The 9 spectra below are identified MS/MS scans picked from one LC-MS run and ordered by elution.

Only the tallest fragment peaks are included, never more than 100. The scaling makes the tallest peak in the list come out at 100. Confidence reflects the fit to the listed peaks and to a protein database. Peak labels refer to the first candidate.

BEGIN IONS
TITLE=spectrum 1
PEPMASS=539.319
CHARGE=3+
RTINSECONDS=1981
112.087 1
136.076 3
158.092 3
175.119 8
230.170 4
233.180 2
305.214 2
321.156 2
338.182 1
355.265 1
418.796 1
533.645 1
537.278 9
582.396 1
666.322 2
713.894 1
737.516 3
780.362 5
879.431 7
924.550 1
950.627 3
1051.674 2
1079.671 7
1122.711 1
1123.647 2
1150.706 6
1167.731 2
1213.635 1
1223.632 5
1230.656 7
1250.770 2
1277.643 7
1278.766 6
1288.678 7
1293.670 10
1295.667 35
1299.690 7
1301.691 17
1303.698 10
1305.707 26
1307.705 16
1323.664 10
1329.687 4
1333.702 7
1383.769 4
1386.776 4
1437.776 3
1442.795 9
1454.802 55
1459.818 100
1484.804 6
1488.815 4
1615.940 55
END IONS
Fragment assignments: 175.119 -> y1 | 338.182 -> y2 | 537.278 -> y4 | 666.322 -> y5 | 780.362 -> y6 | 879.431 -> y7 | 737.516 -> b1 | 418.796 -> b2 2+ | 950.627 -> b3 | 1079.671 -> b4 | 1150.706 -> b5 | 1278.766 -> b6 | 158.092 -> y1-NH3 | 321.156 -> y2-NH3 | 1051.674 -> a4 | 1122.711 -> a5 | 1250.770 -> a6 | 533.645 -> prec-NH3 3+ | 1615.940 -> prec | 112.087 -> Imm-R-NH3 | 136.076 -> Imm-Y | 305.214 -> cleaved tag
Candidate sequences:
1) [+304.2071]-K[+304.2071]VNEAQYR 90%
PTMs: a TMTpro tag on the N-terminus and a TMTpro tag on K1
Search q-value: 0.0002

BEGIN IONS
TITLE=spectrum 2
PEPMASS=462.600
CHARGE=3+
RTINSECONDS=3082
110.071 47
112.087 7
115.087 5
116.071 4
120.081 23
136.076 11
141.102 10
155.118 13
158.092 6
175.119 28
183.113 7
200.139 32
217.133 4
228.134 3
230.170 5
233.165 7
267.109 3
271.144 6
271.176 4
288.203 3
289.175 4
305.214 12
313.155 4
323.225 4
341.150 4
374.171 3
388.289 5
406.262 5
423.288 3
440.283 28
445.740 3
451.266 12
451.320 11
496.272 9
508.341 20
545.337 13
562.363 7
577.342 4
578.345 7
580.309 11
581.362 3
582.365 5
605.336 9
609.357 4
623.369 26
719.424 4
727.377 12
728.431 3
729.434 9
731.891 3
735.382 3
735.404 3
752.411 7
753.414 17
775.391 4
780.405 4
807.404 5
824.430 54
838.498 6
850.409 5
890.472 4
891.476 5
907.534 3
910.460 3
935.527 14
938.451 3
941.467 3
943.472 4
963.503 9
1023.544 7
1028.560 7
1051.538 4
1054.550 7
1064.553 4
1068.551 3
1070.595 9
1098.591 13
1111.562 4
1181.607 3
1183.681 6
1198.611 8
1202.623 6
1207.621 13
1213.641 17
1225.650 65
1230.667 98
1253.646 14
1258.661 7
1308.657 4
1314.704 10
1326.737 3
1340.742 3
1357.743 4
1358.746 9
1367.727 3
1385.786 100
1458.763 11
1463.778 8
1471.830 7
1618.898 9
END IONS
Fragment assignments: 175.119 -> y1 | 288.203 -> y2 | 451.266 -> y3 | 580.309 -> y4 | 727.377 -> y5 | 824.430 -> y6 | 406.262 -> b1 | 562.363 -> b2 | 935.527 -> b5 | 1098.591 -> b6 | 158.092 -> y1-NH3 | 271.176 -> y2-NH3 | 807.404 -> y6-NH3 | 963.503 -> y7-NH3 | 545.337 -> b2-NH3 | 907.534 -> a5 | 1070.595 -> a6 | 1385.786 -> prec | 374.171 -> internal-PFE | 112.087 -> Imm-R-NH3 | 120.081 -> Imm-F | 136.076 -> Imm-Y | 305.214 -> cleaved tag
Candidate sequences:
1) [+304.2071]-TRPFEYLR 99%
PTMs: a TMTpro tag on the N-terminus
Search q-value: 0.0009

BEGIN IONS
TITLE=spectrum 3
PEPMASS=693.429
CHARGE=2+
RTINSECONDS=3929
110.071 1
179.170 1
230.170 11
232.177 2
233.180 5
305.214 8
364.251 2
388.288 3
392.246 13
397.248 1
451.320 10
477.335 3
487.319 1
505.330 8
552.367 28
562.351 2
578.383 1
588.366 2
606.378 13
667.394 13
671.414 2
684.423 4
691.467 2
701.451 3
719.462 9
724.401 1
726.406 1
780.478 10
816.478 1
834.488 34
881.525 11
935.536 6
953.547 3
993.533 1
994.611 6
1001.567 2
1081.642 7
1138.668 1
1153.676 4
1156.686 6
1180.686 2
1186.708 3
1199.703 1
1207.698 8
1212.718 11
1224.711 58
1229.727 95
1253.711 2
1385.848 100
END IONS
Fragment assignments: 451.320 -> y1 | 552.367 -> y2 | 667.394 -> y3 | 780.478 -> y4 | 881.525 -> y5 | 994.611 -> y6 | 392.246 -> b1 | 505.330 -> b2 | 606.378 -> b3 | 719.462 -> b4 | 834.488 -> b5 | 935.536 -> b6 | 487.319 -> b2-H2O | 588.366 -> b3-H2O | 701.451 -> b4-H2O | 816.478 -> b5-H2O | 364.251 -> a1 | 477.335 -> a2 | 578.383 -> a3 | 691.467 -> a4 | 684.423 -> prec-H2O 2+ | 1385.848 -> prec | 305.214 -> cleaved tag
Candidate sequences:
1) [+304.2071]-SLTLDTK[+304.2071] 99%
PTMs: a TMTpro tag on the N-terminus and a TMTpro tag on K7
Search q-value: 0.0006

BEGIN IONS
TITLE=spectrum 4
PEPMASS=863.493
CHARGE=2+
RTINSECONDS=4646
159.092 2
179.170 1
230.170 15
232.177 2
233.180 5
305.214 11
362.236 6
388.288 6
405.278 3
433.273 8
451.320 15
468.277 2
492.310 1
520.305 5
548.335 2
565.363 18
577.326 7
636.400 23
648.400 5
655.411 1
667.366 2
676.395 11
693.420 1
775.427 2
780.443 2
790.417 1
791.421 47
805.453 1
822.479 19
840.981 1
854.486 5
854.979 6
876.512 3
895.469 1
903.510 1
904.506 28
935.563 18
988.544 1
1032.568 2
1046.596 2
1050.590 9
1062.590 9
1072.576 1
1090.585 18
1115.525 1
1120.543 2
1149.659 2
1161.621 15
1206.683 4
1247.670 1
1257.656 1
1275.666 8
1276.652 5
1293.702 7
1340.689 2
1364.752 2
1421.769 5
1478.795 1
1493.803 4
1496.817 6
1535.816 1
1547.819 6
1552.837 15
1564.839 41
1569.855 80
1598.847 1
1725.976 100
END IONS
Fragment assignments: 451.320 -> y1 | 565.363 -> y2 | 636.400 -> y3 | 822.479 -> y4 | 935.563 -> y5 | 1050.590 -> y6 | 1149.659 -> y7 | 1206.683 -> y8 | 1293.702 -> y9 | 1364.752 -> y10 | 362.236 -> b1 | 433.273 -> b2 | 520.305 -> b3 | 577.326 -> b4 | 676.395 -> b5 | 791.421 -> b6 | 904.506 -> b7 | 1090.585 -> b8 | 1161.621 -> b9 | 1275.666 -> b10 | 548.335 -> y2-NH3 | 805.453 -> y4-NH3 | 1072.576 -> b8-H2O | 1257.656 -> b10-H2O | 405.278 -> a2 | 492.310 -> a3 | 648.400 -> a5 | 876.512 -> a7 | 1062.590 -> a8 | 1247.670 -> a10 | 854.486 -> prec-H2O 2+ | 854.979 -> prec-NH3 2+ | 1725.976 -> prec | 159.092 -> Imm-W | 305.214 -> cleaved tag
Candidate sequences:
1) [+304.2071]-GASGVDLWANK[+304.2071] 99%
PTMs: a TMTpro tag on the N-terminus and a TMTpro tag on K11
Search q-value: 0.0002

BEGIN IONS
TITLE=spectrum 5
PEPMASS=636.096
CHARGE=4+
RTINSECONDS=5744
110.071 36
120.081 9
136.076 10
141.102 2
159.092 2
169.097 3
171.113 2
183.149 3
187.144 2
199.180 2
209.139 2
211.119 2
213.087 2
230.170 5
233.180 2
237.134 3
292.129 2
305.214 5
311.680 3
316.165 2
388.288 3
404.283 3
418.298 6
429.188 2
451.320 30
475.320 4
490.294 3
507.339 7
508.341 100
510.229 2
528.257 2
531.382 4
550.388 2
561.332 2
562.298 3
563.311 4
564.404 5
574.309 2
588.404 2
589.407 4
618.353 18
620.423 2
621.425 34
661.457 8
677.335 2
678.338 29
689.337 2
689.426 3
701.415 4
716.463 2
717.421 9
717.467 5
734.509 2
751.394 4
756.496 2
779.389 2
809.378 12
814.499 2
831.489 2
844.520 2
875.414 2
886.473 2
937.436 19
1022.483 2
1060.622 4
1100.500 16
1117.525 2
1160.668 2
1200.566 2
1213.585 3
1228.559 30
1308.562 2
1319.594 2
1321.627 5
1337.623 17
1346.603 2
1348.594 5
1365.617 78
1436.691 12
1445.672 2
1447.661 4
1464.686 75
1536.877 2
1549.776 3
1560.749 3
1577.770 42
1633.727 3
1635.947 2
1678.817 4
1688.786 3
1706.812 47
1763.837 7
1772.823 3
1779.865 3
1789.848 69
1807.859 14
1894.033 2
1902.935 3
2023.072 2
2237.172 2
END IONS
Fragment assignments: 451.320 -> y1 | 508.341 -> y2 | 621.425 -> y3 | 734.509 -> y4 | 563.311 -> b3 | 678.338 -> b4 | 809.378 -> b5 | 937.436 -> b6 | 1100.500 -> b7 | 1228.559 -> b8 | 1365.617 -> b9 | 1464.686 -> b10 | 1577.770 -> b11 | 1706.812 -> b12 | 1807.859 -> b13 | 1348.594 -> b9-NH3 | 1447.661 -> b10-NH3 | 1560.749 -> b11-NH3 | 1789.848 -> b13-H2O | 1902.935 -> b14-H2O | 1200.566 -> a8 | 1337.623 -> a9 | 1436.691 -> a10 | 1549.776 -> a11 | 1678.817 -> a12 | 1779.865 -> a13 | 171.113 -> internal-IG | 209.139 -> internal-HV-CO | 237.134 -> internal-HV | 292.129 -> internal-QY | 429.188 -> internal-YQH | 528.257 -> internal-YQHV | 110.071 -> Imm-H | 136.076 -> Imm-Y | 305.214 -> cleaved tag
Candidate sequences:
1) [+304.2071]-GSNDMQYQHVIETLIGK[+304.2071] 99%
PTMs: a TMTpro tag on the N-terminus and a TMTpro tag on K17
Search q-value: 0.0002

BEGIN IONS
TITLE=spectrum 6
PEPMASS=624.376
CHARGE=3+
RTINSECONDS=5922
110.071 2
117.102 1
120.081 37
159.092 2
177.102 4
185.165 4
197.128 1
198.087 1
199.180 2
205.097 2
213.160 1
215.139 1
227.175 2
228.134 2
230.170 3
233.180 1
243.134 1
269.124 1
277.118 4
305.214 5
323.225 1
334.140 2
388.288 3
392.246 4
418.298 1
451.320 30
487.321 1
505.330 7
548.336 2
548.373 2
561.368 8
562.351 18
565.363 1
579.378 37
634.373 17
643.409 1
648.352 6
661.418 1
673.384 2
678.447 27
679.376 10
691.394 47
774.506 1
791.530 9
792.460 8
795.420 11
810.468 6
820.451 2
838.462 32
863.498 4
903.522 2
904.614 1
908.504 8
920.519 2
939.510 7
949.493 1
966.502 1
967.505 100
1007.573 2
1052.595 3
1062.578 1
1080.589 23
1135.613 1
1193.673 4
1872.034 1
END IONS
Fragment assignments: 451.320 -> y1 | 579.378 -> y2 | 678.447 -> y3 | 791.530 -> y4 | 904.614 -> y5 | 392.246 -> b1 | 505.330 -> b2 | 634.373 -> b3 | 691.394 -> b4 | 838.462 -> b5 | 967.505 -> b6 | 1080.589 -> b7 | 1193.673 -> b8 | 561.368 -> y2-H2O | 562.351 -> y2-NH3 | 661.418 -> y3-NH3 | 774.506 -> y4-NH3 | 487.321 -> b2-H2O | 673.384 -> b4-H2O | 820.451 -> b5-H2O | 949.493 -> b6-H2O | 1062.578 -> b7-H2O | 810.468 -> a5 | 939.510 -> a6 | 1052.595 -> a7 | 177.102 -> internal-GF-CO | 185.165 -> internal-LV-CO | 199.180 -> internal-IL-CO | 205.097 -> internal-GF | 213.160 -> internal-LV | 215.139 -> internal-IE-CO | 227.175 -> internal-IL | 228.134 -> internal-VQ | 243.134 -> internal-IE | 277.118 -> internal-FE | 334.140 -> internal-EGF | 120.081 -> Imm-F | 305.214 -> cleaved tag
Candidate sequences:
1) [+304.2071]-SIEGFEILVQK[+304.2071] 99%
PTMs: a TMTpro tag on the N-terminus and a TMTpro tag on K11
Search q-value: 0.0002

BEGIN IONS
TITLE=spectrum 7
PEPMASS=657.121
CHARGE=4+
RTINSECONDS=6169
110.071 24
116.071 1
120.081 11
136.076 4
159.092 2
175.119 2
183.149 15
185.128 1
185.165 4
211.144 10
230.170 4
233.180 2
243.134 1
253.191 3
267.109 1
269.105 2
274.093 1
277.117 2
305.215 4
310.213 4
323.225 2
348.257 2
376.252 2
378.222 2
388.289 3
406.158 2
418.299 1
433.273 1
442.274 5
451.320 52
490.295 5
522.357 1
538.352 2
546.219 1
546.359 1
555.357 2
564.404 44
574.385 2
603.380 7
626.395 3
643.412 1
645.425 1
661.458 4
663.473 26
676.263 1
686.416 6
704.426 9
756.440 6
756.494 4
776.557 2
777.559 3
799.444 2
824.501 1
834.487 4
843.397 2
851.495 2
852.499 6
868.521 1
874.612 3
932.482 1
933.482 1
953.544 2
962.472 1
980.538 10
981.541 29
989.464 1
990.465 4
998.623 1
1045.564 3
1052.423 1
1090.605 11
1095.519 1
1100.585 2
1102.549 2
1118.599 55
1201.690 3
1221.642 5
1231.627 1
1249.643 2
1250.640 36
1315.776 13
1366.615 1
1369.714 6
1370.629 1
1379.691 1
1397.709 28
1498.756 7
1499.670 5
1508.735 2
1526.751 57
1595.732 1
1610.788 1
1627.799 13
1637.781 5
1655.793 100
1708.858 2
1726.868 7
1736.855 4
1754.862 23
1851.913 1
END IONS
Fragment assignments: 451.320 -> y1 | 564.404 -> y2 | 663.473 -> y3 | 776.557 -> y4 | 376.252 -> b1 | 490.295 -> b2 | 603.380 -> b3 | 704.426 -> b4 | 851.495 -> b5 | 980.538 -> b6 | 686.416 -> b4-H2O | 348.257 -> a1 | 310.213 -> internal-VPI | 110.071 -> Imm-H | 120.081 -> Imm-F | 305.215 -> cleaved tag
Candidate sequences:
1) [+304.2071]-ANITFEHMFEEVPIVIK[+304.2071] 99%
PTMs: a TMTpro tag on the N-terminus and a TMTpro tag on K17
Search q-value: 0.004

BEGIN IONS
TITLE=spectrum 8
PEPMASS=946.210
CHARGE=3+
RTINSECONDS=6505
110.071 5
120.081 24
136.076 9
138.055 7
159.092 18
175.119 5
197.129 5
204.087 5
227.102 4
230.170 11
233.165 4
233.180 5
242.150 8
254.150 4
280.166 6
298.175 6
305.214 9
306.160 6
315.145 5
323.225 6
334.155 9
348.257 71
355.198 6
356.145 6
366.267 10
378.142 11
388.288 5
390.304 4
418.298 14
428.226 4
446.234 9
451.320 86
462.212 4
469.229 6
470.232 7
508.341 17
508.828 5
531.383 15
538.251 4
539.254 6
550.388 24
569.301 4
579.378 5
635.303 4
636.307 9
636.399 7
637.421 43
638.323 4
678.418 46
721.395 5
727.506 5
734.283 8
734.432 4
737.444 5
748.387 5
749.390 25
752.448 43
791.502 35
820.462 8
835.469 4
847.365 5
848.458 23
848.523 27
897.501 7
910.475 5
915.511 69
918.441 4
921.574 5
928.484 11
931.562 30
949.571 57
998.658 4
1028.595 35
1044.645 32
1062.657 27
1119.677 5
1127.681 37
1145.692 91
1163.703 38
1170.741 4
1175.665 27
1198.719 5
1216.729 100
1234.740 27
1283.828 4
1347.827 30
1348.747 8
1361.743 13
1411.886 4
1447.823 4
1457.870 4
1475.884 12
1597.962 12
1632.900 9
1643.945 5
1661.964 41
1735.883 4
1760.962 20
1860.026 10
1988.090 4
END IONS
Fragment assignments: 451.320 -> y1 | 550.388 -> y2 | 637.421 -> y3 | 752.448 -> y4 | 915.511 -> y5 | 1028.595 -> y6 | 1175.665 -> y7 | 1361.743 -> y8 | 418.298 -> b1 | 531.383 -> b2 | 678.418 -> b3 | 791.502 -> b4 | 848.523 -> b5 | 949.571 -> b6 | 1062.657 -> b7 | 1163.703 -> b8 | 1234.740 -> b9 | 1347.827 -> b10 | 1475.884 -> b11 | 1661.964 -> b12 | 734.432 -> y4-H2O | 897.501 -> y5-H2O | 727.506 -> b4-CH4SO | 931.562 -> b6-H2O | 998.658 -> b7-CH4SO | 1044.645 -> b7-H2O | 1145.692 -> b8-H2O | 1170.741 -> b9-CH4SO | 1216.729 -> b9-H2O | 1283.828 -> b10-CH4SO | 1411.886 -> b11-CH4SO | 1457.870 -> b11-H2O | 1597.962 -> b12-CH4SO | 1643.945 -> b12-H2O | 390.304 -> a1 | 921.574 -> a6 | 242.150 -> internal-LQ | 306.160 -> internal-WF-CO | 315.145 -> internal-QW | 334.155 -> internal-WF | 428.226 -> internal-LQW | 462.212 -> internal-QWF | 539.254 -> internal-FIYD | 120.081 -> Imm-F | 136.076 -> Imm-Y | 159.092 -> Imm-W | 305.214 -> cleaved tag
Candidate sequences:
1) [+304.2071]-IIM[+15.9949]IGTLTALQWFIYDSVK[+304.2071] 99%
PTMs: a TMTpro tag on the N-terminus, oxidation on M3 and a TMTpro tag on K19
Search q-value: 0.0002

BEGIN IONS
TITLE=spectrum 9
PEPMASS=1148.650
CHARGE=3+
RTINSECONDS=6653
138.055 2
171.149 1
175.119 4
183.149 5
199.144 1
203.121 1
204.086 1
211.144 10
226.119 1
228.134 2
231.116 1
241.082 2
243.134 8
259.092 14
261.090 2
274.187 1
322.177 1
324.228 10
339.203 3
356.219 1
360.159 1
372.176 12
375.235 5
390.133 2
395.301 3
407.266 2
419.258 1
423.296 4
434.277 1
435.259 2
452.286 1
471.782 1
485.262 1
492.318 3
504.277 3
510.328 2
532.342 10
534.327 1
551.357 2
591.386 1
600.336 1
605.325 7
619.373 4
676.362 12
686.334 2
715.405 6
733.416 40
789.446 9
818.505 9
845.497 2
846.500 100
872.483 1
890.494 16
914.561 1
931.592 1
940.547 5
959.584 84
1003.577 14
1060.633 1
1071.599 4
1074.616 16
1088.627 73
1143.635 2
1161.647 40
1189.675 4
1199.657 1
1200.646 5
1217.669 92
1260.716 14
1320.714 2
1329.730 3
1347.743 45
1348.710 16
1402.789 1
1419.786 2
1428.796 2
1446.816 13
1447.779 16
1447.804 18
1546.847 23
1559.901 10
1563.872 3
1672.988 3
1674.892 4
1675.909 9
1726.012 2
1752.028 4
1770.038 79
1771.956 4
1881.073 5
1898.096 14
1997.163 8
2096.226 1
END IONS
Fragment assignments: 175.119 -> y1 | 274.187 -> y2 | 375.235 -> y3 | 504.277 -> y4 | 605.325 -> y5 | 676.362 -> y6 | 789.446 -> y7 | 890.494 -> y8 | 1003.577 -> y9 | 1074.616 -> y10 | 1161.647 -> y11 | 1260.716 -> y12 | 1347.743 -> y13 | 1446.816 -> y14 | 1559.901 -> y15 | 1672.988 -> y16 | 1770.038 -> y17 | 1898.096 -> y18 | 1997.163 -> y19 | 2096.226 -> y20 | 419.258 -> b2 | 532.342 -> b3 | 619.373 -> b4 | 733.416 -> b5 | 846.500 -> b6 | 959.584 -> b7 | 1088.627 -> b8 | 1217.669 -> b9 | 1348.710 -> b10 | 1447.779 -> b11 | 1546.847 -> b12 | 1674.892 -> b13 | 1771.956 -> b14 | 872.483 -> y8-H2O | 1143.635 -> y11-H2O | 1329.730 -> y13-H2O | 1428.796 -> y14-H2O | 1752.028 -> y17-H2O | 1881.073 -> y18-NH3 | 940.547 -> y18-H2O 2+ | 1447.804 -> y27-H2O 2+ | 715.405 -> b5-H2O | 1071.599 -> b8-NH3 | 1199.657 -> b9-H2O | 1200.646 -> b9-NH3 | 818.505 -> a6 | 931.592 -> a7 | 1060.633 -> a8 | 1189.675 -> a9 | 1320.714 -> a10 | 1419.786 -> a11 | 171.149 -> internal-VV-CO | 183.149 -> internal-PL-CO | 199.144 -> internal-VV | 203.121 -> internal-MV-CO | 211.144 -> internal-PL | 226.119 -> internal-QP | 228.134 -> internal-NI | 231.116 -> internal-MV | 241.082 -> internal-EE-H2O | 243.134 -> internal-LE | 259.092 -> internal-EE | 261.090 -> internal-EM | 324.228 -> internal-PLL | 339.203 -> internal-QPL | 356.219 -> internal-ILE | 360.159 -> internal-EMV | 372.176 -> internal-LEE | 390.133 -> internal-EEM | 423.296 -> internal-PLLV | 452.286 -> internal-QPLL | 485.262 -> internal-ILEE | 510.328 -> internal-PLLVS
Candidate sequences:
1) [+304.2071]-GGISNILEEMVVQPLLVSVSALTLATETVR 99%
PTMs: a TMTpro tag on the N-terminus
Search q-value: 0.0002

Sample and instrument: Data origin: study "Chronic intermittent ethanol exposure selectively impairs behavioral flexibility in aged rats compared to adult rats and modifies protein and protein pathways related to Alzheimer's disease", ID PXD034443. Sample origin: Rattus norvegicus. Recorded for this sample: material: hippocampus; time: young adult (8 weeks old at start); tmt mix: ethanol gavage and water gavage rats; fraction: 8. Protease used: trypsin. Note that the instrument was Q Exactive HF.